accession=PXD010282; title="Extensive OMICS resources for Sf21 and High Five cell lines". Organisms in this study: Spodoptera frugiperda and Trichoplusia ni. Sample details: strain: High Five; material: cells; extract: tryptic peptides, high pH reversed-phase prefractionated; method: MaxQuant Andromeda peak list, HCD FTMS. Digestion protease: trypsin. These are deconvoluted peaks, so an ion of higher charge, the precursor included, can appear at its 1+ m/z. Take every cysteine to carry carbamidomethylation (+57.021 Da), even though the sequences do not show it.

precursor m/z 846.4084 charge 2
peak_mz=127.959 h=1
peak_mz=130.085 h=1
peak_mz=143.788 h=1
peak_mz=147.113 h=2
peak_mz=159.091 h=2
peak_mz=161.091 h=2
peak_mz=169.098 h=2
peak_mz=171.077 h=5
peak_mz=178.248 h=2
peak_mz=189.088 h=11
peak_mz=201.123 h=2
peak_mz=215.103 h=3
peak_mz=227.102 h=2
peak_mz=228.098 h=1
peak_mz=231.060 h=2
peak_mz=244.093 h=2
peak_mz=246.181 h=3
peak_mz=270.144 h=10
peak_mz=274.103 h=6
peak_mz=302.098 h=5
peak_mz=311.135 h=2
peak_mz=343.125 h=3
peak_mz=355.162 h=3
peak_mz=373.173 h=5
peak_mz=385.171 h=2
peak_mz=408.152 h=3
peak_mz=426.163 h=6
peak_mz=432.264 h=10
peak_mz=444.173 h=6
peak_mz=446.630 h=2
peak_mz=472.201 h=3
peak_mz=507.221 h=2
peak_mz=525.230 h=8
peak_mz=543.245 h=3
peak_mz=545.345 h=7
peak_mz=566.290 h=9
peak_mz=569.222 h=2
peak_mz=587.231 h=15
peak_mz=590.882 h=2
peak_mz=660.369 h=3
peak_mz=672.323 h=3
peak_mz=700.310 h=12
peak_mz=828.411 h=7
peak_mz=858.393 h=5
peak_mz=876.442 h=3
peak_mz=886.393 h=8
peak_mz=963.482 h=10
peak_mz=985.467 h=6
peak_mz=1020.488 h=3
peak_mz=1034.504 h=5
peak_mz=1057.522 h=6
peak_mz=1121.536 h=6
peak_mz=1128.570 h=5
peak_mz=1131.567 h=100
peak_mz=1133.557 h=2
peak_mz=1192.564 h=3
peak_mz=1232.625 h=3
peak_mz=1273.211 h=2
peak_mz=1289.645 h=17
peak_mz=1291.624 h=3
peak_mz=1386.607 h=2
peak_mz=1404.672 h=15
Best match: STVDGTPASSEDIWVK, probability 0.99
Molecular formula: C73H114N18O28; Bonds covered: 13 of 15; From protein: Uncharacterized protein LOC113496173 isoform X1 (LOC113496173, A0A7E5VRZ5); Neutral mass: 1690.802 Da; Residues whose order the peaks leave open: S1-T2, S10-E11
Annotation: 147.113: y1 +K; 246.181: y2 +V; 432.264: y3 +W; 545.345: y4 +I; 660.369: y5 +D; 876.442: y7 +SE; 963.482: y8 +S; 1034.504: y9 +A; 1131.567: y10 +P; 566.290: y10(2+); 1232.625: y11 +T; 1289.645: y12 +G; 1404.672: y13 +D; 189.088: b2 +ST; 130.085: y1-NH3; 171.077: b2-H2O; 270.144: b3-H2O; 385.171: b4-H2O; 543.245: b6-H2O; 161.091: a2; 169.098: int(PA); 201.123: int(TV); 215.103: int(VD); 274.103: int(DGT); 373.173: int(TVDG); 587.231: int(PASSED); 159.091: immonium W